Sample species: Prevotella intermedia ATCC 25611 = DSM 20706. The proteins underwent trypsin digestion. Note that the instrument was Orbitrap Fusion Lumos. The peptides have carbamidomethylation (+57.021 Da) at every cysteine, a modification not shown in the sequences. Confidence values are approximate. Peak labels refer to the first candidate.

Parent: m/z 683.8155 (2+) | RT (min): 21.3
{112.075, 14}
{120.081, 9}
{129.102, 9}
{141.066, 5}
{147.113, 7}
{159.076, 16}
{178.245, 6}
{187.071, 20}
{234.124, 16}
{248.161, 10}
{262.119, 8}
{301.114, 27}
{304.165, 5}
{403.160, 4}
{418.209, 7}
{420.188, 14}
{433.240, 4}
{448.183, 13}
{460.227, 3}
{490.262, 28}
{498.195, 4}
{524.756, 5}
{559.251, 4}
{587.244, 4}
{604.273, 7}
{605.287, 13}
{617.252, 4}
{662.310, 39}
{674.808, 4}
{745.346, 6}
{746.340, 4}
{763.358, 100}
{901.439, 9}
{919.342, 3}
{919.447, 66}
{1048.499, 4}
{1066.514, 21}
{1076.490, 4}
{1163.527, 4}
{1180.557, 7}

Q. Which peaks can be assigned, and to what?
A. 147.113 is y1+, 248.161 is y2+, 433.240 is y4+, 490.262 is y5+, 605.287 is y6+, 662.310 is y7+, 763.358 is y8+, 919.447 is y9+, 460.227 is y9++, 1066.514 is y10+, 1180.557 is y11+, 187.071 is b2+, 301.114 is b3+, 448.183 is b4+, 604.273 is b5+, 129.102 is y1-H2O+, 745.346 is y8-H2O+, 901.439 is y9-H2O+, 1048.499 is y10-H2O+, 524.756 is y10-H2O++, 1163.527 is y11-NH3+, 587.244 is b5-NH3+, 159.076 is a2+, 420.188 is a4+, 674.808 is precursor-H2O++, 234.124 is int NF-CO, 262.119 is int NF, 304.165 is int FK[Formyl], 418.209 is int NFK[Formyl], 120.081 is Imm-F

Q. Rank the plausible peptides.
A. GENFK[Formyl]TGDGGQTK
Reliability: 0.90
Close rivals: none found

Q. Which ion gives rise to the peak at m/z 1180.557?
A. At m/z 1180.557 the ion is y11+, which denotes the last 11 residues (NFKTGDGGQTK), charge 1+.

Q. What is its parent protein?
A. Uncharacterized protein (CLI71_01770, A0A2A6EIA8), residues 83 to 95 (other genes whose proteins hold it: 8).